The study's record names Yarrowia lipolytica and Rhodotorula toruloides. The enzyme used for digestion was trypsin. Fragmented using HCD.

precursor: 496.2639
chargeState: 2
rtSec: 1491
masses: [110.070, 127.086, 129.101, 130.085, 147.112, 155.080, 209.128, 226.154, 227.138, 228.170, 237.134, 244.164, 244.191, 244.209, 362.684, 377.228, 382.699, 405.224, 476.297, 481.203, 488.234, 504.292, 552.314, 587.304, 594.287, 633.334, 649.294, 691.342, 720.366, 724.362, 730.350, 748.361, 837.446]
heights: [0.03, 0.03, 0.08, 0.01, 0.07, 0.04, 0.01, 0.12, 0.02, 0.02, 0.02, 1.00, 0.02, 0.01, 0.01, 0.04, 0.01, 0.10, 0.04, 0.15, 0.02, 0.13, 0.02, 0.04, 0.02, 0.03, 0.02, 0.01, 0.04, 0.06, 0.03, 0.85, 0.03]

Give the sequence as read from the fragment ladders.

Neutral precursor mass: 990.513 Da, from m/z 496.2639 at charge 2+.

y series read C-terminus first; origin at water plus a proton (19.018):
y1 147.112: +128.094 = K
y2 244.164: +97.052 = P
y4 488.234: +244.070 = perhaps D + E, or M(+15.99) + P (order unknown)
y5 587.304: +99.070 = V
y6 724.362: +137.058 = H
y7 837.446: +113.084 = L/I
MH+ minus the last y ion: 154.07 = perhaps G + P (order unknown)

b series | from N-terminus | start H+ (1.007):
b2 155.080: +154.073 = perhaps G + P (order unknown)
b4 405.224: +250.144 = perhaps H + L/I (order unknown)
b5 504.292: +99.068 = V
b6 633.334: +129.042 = E
b7 748.361: +115.027 = D
Remaining mass between the last b ion and MH+ - H2O: 225.15 = perhaps K + P (order unknown)

From these steps alone: (154.073 Da)LHVEDPK. Any L could be I.

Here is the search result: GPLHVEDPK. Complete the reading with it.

GP weighs 154.074, for the gap of 154.073.
Whole peptide: calculated 990.513 Da, measured 990.513.

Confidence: almost certain
Peak labels:
110.070 → immonium H
127.086 → a2
129.101 → y1-H2O
130.085 → y1-NH3
147.112 → y1
155.080 → b2
226.154 → y2-H2O
227.138 → y2-NH3
237.134 → HV internal
244.164 → y2
362.684 → y6++
377.228 → a4
405.224 → b4
476.297 → a5
481.203 → HVED internal
488.234 → y4
504.292 → b5
587.304 → y5
633.334 → b6
691.342 → PLHVED internal
720.366 → a7
724.362 → y6
730.350 → b7-H2O
748.361 → b7
837.446 → y7